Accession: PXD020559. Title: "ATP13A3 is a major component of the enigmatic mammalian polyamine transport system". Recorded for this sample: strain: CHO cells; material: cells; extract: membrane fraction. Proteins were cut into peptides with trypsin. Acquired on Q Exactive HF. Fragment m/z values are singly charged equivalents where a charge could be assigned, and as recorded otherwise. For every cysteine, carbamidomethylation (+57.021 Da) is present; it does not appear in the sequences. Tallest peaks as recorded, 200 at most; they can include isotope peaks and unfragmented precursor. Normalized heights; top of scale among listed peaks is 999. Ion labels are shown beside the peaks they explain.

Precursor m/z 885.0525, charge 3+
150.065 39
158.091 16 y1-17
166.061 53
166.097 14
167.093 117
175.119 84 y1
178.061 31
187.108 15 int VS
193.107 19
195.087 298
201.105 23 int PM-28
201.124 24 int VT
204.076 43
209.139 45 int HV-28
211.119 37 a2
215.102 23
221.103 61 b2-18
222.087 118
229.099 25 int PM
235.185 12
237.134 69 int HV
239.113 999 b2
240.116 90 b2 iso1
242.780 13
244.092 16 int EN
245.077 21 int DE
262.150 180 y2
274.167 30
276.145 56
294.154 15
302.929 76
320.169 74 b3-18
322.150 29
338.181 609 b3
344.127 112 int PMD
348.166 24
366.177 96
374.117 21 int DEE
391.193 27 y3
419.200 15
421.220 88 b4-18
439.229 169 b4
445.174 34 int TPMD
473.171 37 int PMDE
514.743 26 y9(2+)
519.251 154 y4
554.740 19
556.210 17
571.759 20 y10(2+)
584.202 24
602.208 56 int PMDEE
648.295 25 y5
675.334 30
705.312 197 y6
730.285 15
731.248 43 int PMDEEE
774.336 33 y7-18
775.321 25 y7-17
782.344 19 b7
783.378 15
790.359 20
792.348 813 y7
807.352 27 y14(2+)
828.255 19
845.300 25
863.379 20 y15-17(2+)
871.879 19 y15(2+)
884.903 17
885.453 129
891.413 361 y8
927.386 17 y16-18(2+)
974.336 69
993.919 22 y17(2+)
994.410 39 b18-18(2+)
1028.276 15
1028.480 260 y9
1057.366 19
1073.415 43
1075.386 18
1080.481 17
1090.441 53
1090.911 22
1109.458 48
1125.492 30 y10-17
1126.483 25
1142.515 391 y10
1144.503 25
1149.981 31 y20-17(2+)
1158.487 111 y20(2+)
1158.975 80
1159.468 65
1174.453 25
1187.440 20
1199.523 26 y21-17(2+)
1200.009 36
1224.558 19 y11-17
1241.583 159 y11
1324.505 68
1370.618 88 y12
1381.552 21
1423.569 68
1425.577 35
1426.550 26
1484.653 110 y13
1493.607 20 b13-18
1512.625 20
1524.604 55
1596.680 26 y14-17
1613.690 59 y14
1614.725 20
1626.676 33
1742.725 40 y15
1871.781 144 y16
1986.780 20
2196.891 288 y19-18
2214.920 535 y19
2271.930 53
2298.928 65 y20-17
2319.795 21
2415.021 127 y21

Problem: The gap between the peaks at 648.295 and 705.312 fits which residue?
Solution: The spacing comes out at 57.017. That corresponds to glycine (G), residue mass 57.021.

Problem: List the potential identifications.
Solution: THVTPMDEEENEVNHVSGEQESR (prob. 0.99)

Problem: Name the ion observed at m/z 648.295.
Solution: m/z 648.295 is y5: the last 5 residues (EQESR), charge 1+.